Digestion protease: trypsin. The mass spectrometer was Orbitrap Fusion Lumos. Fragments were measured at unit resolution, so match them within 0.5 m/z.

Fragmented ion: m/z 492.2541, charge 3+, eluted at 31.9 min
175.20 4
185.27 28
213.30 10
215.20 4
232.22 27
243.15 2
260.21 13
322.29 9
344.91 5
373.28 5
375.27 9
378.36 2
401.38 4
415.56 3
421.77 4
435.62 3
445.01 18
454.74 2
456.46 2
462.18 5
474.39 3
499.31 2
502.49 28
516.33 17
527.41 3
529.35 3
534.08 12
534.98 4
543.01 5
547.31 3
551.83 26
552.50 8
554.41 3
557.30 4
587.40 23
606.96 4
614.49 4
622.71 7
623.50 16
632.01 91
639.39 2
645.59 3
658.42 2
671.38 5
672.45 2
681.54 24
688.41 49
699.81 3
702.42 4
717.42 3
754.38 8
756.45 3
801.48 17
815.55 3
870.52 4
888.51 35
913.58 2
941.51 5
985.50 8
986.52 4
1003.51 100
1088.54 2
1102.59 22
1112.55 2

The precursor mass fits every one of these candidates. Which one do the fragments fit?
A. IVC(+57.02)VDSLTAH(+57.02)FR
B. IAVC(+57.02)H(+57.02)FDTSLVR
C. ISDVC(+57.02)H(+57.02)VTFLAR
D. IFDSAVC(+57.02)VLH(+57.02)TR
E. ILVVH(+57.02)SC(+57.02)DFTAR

IVC(+57.02)VDSLTAH(+57.02)FR, choice A.

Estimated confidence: probable, 90%
Identified fragments: 175.20 is y1; 185.27 is a2; 213.30 is b2; 322.29 is y2; 373.28 is b3; 401.38 is y6++; 445.01 is y7++ or b8++; 499.31 is y3-NH3; 502.49 is y8++; 516.33 is y3; 551.83 is y9++; 587.40 is y4; 632.01 is y10++; 671.38 is y5-NH3; 681.54 is y11++; 688.41 is y5; 801.48 is y6; 888.51 is y7 or b8; 941.51 is b9-H2O; 985.50 is y8-H2O; 1003.51 is y8; 1102.59 is y9